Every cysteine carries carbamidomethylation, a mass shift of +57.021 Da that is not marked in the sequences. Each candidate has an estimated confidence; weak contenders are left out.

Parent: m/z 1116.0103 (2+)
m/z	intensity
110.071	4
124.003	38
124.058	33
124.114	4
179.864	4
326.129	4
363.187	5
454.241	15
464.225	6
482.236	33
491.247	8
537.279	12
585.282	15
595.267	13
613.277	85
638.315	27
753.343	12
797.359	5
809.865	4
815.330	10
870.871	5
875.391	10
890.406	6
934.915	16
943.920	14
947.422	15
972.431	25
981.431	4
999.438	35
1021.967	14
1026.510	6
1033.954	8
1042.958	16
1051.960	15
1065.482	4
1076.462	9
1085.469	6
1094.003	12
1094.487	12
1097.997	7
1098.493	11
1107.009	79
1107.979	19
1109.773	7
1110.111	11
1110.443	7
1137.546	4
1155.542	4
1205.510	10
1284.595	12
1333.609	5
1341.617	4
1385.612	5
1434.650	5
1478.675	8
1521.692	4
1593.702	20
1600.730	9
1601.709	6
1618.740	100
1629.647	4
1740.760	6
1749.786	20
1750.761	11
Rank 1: TSVGHMPSTKEEGHDFQESK (confidence 99%)
Formula: C93H143N27O35S; Theoretical neutral mass: 2229.9961 Da; Explained intensity: 75%; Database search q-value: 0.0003; Precursor neutral mass: 2230.006 Da; Order taken from the database: none
Ions assigned: [(110.07, "H immonium"), (326.13, "int(GHM)"), (363.19, "y3"), (454.24, "a5"), (464.23, "b5-H2O"), (482.24, "b5"), (491.25, "y4"), (585.28, "a6"), (595.27, "b6-H2O"), (613.28, "b6"), (638.32, "y5"), (753.34, "y6"), (797.36, "b8"), (809.87, "y14 2+"), (875.39, "y15 2+"), (890.41, "y7"), (934.92, "b17 2+"), (943.92, "y16 2+"), (947.42, "y8"), (972.43, "y17 2+"), (999.44, "b18 2+"), (1021.97, "y18 2+"), (1026.51, "b10"), (1033.95, "b19-H2O 2+"), (1042.96, "b19 2+"), (1065.48, "y19 2+"), (1076.46, "y9"), (1107.01, "precursor-H2O 2+"), (1137.55, "b11-H2O"), (1155.54, "b11"), (1205.51, "y10"), (1284.60, "b12"), (1333.61, "y11"), (1341.62, "b13"), (1434.65, "y12"), (1478.68, "b14"), (1521.69, "y13"), (1593.70, "b15"), (1600.73, "y14-H2O"), (1601.71, "y14-NH3"), (1618.74, "y14"), (1740.76, "b16"), (1749.79, "y15")]

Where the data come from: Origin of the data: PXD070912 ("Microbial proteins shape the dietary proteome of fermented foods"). Experimental condition: material: tempeh; extract: SDS lysate, S-Trap tryptic peptides. Digestion enzyme: trypsin. Run on Orbitrap Exploris 480, fragmented with HCD.